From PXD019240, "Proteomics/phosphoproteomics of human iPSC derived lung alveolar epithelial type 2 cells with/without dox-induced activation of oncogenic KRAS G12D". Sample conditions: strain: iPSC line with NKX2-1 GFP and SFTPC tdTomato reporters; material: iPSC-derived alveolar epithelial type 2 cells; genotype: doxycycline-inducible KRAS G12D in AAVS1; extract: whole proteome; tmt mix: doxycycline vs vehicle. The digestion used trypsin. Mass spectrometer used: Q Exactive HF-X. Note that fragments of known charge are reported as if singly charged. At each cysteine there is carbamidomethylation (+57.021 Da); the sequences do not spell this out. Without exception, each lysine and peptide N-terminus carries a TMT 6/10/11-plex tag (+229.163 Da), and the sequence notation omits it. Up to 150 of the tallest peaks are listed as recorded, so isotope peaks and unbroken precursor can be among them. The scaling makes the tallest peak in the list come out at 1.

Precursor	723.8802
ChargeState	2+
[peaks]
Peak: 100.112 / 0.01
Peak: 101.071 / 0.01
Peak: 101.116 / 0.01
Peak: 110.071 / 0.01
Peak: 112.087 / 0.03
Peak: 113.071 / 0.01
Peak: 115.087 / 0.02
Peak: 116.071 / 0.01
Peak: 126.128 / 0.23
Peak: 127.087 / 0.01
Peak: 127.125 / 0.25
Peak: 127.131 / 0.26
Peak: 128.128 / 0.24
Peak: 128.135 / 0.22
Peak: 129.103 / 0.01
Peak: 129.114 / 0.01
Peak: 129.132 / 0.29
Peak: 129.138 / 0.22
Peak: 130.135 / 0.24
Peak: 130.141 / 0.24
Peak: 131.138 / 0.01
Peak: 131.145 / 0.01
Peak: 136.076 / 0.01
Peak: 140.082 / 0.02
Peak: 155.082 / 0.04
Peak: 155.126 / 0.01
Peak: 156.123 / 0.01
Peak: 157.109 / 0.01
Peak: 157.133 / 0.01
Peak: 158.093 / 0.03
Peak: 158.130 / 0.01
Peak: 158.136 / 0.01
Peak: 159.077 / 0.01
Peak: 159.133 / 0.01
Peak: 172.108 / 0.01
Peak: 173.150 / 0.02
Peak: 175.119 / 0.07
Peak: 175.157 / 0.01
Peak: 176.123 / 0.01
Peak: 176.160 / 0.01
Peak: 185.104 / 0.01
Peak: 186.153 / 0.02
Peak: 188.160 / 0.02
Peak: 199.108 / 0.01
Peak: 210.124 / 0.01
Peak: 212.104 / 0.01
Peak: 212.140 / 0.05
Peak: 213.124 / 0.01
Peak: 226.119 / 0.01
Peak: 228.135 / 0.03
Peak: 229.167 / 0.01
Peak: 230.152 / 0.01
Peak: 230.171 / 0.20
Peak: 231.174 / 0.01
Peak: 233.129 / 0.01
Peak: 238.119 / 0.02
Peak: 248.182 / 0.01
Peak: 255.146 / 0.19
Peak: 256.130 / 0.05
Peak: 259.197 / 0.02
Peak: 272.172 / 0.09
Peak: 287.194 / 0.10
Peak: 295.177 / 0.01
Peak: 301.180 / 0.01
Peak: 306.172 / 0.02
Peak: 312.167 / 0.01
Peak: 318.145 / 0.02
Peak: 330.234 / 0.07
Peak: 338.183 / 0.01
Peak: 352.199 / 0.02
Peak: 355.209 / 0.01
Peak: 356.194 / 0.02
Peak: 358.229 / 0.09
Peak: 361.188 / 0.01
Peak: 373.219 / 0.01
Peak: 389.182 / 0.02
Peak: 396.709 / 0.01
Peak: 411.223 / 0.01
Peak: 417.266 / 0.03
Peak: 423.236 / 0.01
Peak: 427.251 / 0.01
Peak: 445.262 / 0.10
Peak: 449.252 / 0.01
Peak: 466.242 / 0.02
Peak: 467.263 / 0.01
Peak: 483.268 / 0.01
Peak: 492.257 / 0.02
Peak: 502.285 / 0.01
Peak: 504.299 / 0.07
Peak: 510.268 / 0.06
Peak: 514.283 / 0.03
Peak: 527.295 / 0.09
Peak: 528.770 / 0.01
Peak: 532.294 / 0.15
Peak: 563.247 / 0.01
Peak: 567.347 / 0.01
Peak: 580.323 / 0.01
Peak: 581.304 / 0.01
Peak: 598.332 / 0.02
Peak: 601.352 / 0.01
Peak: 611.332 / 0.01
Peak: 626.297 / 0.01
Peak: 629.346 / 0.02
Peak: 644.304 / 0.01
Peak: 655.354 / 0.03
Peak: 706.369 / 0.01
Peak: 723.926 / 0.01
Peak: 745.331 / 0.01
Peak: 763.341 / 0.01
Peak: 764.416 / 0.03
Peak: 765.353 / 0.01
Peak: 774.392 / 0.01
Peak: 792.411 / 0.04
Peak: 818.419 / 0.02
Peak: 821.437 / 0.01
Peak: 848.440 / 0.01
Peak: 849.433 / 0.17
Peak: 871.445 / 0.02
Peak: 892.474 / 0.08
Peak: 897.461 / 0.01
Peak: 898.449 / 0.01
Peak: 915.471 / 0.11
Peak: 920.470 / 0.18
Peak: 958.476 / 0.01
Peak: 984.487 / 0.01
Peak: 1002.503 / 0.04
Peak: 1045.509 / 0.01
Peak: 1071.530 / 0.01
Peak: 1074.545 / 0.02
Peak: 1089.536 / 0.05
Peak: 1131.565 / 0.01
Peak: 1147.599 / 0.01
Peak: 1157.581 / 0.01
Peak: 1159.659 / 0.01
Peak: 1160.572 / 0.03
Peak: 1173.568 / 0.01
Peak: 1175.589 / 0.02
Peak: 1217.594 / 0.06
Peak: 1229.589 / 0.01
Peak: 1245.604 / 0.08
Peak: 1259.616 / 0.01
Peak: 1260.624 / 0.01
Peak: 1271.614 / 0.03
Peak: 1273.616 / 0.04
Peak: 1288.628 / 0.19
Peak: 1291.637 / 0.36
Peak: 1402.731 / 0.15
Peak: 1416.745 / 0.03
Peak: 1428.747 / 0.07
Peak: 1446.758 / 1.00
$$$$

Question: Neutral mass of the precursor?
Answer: Result 1445.746 Da; calc: (m/z − 1.00728) × 2.

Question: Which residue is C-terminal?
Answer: Arginine (R)

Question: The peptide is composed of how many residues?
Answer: Length: 13 residues.

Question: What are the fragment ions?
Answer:
  112.087 immonium R-NH3
  126.128 reporter
  127.125 reporter
  127.131 reporter
  128.128 reporter
  128.135 reporter
  129.114 immonium R
  129.132 reporter
  129.138 reporter
  130.135 reporter
  130.141 reporter
  131.138 reporter
  131.145 reporter
  136.076 immonium Y
  157.109 y1-H2O
  158.093 y1-NH3
  175.119 y1
  176.123 y1 isotope
  226.119 internal-GAP
  230.171 intact tag
  231.174 intact tag isotope
  238.119 internal-PGT-H2O
  255.146 y2-NH3
  256.130 internal-PGT
  259.197 a1
  272.172 y2
  287.194 b1
  318.145 internal-PYG
  330.234 a2
  355.209 y3-H2O
  356.194 y3-NH3
  358.229 b2
  373.219 y3
  389.182 internal-PYGA
  417.266 a3
  427.251 b3-H2O
  445.262 b3
  504.299 a4
  510.268 y5-NH3
  514.283 b4-H2O
  527.295 y5
  532.294 b4
  580.323 y6-H2O
  581.304 y6-NH3
  598.332 y6
  601.352 a5
  611.332 b5-H2O
  629.346 b5
  655.354 y7
  764.416 a6
  792.411 b6
  818.419 y8
  821.437 a7
  849.433 b7
  892.474 a8
  897.461 y9-H2O
  898.449 y9-NH3
  915.471 y9
  920.470 b8
  984.487 y10-H2O
  1002.503 y10
  1071.530 y11-H2O
  1074.545 b10
  1089.536 y11
  1147.599 a11
  1157.581 b11-H2O
  1160.572 y12
  1175.589 b11
  1446.758 parent

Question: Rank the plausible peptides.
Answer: GASSPYGAPGTPR
Posterior probability: 0.99

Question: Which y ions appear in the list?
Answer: y1, y2, y3, y5, y6, y7, y8, y9, y10, y11 and y12.

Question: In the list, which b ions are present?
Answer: b1, b2, b3, b4, b5, b6, b7, b8, b10 and b11.

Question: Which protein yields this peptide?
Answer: Telomere-associated protein RIF1 (RIF1, Q5UIP0), residues 399 to 411.

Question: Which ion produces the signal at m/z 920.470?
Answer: Identity of m/z 920.470: b8 - the first 8 residues (GASSPYGA), charge 1+.